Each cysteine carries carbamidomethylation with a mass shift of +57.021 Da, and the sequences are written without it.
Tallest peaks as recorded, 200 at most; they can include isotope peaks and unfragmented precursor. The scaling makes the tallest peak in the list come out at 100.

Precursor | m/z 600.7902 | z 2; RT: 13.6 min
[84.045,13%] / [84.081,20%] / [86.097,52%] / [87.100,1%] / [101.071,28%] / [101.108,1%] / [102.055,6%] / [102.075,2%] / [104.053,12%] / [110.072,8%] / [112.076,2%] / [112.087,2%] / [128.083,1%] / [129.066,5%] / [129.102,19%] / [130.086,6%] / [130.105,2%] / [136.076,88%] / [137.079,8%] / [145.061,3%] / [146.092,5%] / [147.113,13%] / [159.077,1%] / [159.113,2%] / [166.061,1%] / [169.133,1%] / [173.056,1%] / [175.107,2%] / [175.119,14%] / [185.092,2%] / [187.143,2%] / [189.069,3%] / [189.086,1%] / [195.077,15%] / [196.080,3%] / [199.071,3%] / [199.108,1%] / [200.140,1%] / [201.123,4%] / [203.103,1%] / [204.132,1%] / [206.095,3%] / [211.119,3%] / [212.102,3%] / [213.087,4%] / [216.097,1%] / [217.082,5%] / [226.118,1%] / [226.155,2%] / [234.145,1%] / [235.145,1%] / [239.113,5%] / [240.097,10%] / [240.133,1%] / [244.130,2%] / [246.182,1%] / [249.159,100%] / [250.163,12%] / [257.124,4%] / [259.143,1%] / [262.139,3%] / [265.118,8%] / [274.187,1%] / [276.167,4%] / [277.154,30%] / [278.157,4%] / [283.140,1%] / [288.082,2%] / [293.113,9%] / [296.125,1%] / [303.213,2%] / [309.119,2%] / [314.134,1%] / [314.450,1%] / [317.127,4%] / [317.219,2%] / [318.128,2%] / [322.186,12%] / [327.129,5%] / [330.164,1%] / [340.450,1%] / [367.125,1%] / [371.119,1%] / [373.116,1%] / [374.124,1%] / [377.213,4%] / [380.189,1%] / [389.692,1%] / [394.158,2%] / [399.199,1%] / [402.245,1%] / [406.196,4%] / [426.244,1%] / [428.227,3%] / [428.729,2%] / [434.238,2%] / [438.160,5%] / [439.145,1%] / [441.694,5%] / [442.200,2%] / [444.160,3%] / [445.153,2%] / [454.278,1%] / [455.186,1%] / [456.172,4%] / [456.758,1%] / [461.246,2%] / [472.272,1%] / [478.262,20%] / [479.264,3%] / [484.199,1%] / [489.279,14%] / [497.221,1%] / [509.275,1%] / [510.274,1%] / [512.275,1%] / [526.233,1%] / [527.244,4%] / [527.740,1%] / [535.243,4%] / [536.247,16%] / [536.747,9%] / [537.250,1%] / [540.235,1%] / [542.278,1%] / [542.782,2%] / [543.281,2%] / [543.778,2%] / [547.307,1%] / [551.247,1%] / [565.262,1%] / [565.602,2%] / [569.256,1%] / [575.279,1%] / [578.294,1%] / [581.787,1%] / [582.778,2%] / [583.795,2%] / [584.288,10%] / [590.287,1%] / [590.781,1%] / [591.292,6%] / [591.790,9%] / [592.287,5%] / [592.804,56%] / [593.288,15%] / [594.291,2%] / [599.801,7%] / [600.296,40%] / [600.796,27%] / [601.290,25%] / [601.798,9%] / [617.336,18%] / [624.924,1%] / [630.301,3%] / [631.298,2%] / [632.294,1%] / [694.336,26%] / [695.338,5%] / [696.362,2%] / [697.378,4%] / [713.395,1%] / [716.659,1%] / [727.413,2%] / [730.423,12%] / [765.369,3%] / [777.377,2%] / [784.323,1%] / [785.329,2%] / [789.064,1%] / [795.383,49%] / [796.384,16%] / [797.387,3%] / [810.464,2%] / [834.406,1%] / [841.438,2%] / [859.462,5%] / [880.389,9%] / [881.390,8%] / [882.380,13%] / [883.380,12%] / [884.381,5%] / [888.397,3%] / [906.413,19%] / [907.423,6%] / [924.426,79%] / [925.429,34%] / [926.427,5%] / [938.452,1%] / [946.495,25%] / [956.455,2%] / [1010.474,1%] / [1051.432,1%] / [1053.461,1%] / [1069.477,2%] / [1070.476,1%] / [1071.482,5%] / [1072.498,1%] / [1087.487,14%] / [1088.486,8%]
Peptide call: LYETTDTTTR (prob. 99%)
PTMs: none | Intensity explained: 51% | Protein: Exportin-7 (XPO7, Q9UIA9) | Organism: Homo sapiens | Neutral mass: 1199.566 Da
Peak labels: 249.159 = a2, 136.076 = immonium Y, 924.426 = y8, 86.097 = immonium L/I, 795.383 = y7, 925.429 = y8 iso1, 277.154 = b2, 694.336 = y6, 478.262 = y4, 906.413 = y8-H2O, 796.384 = y7 iso1, 593.288 = y5, 175.119 = y1, 1087.487 = y9, 84.045 = immonium E-H2O, 250.163 = a2 iso1, 293.113 = internal YE, 591.790 = precursor-H2O^2, 137.079 = immonium Y iso1, 1088.486 = y9 iso1, 265.118 = internal YE-CO, 102.055 = immonium E, 907.423 = y8-H2O iso1, 695.338 = y6 iso1, 592.287 = precursor-H2O^2 iso1, 926.427 = y8 iso2, 217.082 = internal TD, 276.167 = y2, 535.243 = y9-H2O^2, 377.213 = y3, 278.157 = b2 iso1, 406.196 = b3, 479.264 = y4 iso1, 199.071 = internal TD-H2O, 797.387 = y7 iso2, 175.107 = internal TT-CO, 777.377 = y7-H2O, 318.128 = internal TTD, 394.158 = internal YET, 594.291 = y5 iso1, 185.092 = internal TT-H2O, 1069.477 = y9-H2O, 112.087 = immonium R-NH3, 590.287 = b5-H2O, 575.279 = y5-H2O, 189.086 = internal TD-CO, 203.103 = internal TT, 259.143 = b2-H2O, 87.100 = immonium L/I iso1, 1070.476 = y9-H2O iso1

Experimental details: Taxonomy: Homo sapiens. Sample details: run type: fraction series; strain: Hep3B; material: cells; health: hepatocellular carcinoma; method: Q Exactive, data-dependent LC-MS/MS; fraction: fraction 18. Fragmented by HCD.